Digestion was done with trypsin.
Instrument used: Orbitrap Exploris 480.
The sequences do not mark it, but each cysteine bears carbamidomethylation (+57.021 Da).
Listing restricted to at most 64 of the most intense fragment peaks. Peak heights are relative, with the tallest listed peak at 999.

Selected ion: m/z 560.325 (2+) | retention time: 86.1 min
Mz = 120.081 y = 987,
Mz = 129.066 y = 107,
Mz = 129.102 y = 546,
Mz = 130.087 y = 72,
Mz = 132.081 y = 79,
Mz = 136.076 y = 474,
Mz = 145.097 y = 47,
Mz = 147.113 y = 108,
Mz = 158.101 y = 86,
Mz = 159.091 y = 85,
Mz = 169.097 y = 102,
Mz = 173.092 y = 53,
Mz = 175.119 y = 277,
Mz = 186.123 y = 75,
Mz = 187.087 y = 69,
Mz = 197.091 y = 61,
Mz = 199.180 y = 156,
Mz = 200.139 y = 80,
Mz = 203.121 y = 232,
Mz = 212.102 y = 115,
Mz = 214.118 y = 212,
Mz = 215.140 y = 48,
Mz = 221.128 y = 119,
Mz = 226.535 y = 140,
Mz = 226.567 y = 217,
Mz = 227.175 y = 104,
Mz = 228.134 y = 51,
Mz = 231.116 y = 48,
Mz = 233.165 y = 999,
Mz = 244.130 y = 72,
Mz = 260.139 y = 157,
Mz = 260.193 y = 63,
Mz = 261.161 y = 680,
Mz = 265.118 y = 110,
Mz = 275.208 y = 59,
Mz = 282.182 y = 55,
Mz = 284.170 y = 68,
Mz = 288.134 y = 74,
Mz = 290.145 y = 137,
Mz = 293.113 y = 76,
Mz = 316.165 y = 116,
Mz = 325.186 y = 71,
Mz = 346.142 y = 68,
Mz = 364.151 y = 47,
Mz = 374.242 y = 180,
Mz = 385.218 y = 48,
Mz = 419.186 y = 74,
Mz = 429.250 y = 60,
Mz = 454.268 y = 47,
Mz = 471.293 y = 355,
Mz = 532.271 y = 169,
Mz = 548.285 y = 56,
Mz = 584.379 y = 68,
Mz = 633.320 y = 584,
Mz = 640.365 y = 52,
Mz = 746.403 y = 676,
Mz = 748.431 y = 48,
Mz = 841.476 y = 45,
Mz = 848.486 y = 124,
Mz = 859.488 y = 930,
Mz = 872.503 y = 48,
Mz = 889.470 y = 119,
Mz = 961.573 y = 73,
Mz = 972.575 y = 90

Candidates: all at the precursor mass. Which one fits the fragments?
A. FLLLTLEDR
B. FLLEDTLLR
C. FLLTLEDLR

A: FLLLTLEDR.

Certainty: 99%
Peaks accounted for: 120.081 [imm F] | 175.119 [y1] | 199.180 [int LL-CO] | 215.140 [int LT] | 227.175 [int LL] | 233.165 [a2] | 261.161 [b2] | 290.145 [y2] | 374.242 [b3] | 419.186 [y3] | 532.271 [y4] | 633.320 [y5] | 746.403 [y6] | 841.476 [y7-H2O] | 859.488 [y7] | 972.575 [y8]